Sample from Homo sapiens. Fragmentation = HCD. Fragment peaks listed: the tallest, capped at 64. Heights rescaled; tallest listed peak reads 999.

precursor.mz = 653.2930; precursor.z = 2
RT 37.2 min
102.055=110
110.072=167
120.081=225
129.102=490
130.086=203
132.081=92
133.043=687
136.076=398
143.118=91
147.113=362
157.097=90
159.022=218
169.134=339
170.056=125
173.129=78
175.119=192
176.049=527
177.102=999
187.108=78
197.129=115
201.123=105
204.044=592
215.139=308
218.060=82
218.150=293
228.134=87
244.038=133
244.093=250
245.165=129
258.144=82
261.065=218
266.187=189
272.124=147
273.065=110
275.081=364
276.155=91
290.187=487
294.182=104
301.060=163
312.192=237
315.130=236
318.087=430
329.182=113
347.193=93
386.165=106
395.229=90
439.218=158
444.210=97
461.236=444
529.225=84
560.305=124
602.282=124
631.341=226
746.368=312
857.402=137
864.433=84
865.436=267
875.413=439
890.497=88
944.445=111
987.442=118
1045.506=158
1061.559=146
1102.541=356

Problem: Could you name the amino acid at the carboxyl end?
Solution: K (lysine).

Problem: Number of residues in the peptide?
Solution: Length: 12 residues.

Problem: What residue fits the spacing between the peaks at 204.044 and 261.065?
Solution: It works out to 57.021, which fits glycine (G) (residue mass 57.021).

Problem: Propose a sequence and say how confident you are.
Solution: [+43.0058]-C[+57.0215]GGLEDAVNEAK, 99%

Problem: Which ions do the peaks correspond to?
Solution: 102.06: imm E | 129.10: y(1)-H2O | 130.09: y(1)-NH3 | 133.04: imm C(cam) | 147.11: y(1) | 176.05: a(1) | 201.12: y(2)-NH3 | 204.04: b(1) | 218.15: y(2) | 228.13: int(GGL) | 261.07: b(2) | 315.13: int(NEA) | 318.09: b(3) | 329.18: y(3)-H2O | 347.19: y(3) | 444.21: y(4)-NH3 | 461.24: y(4) | 560.31: y(5) | 631.34: y(6) | 746.37: y(7) | 857.40: y(8)-H2O | 875.41: y(8) | 1102.54: y(11)

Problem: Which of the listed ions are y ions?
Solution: y1, y2, y3, y4, y5, y6, y7, y8 and y11.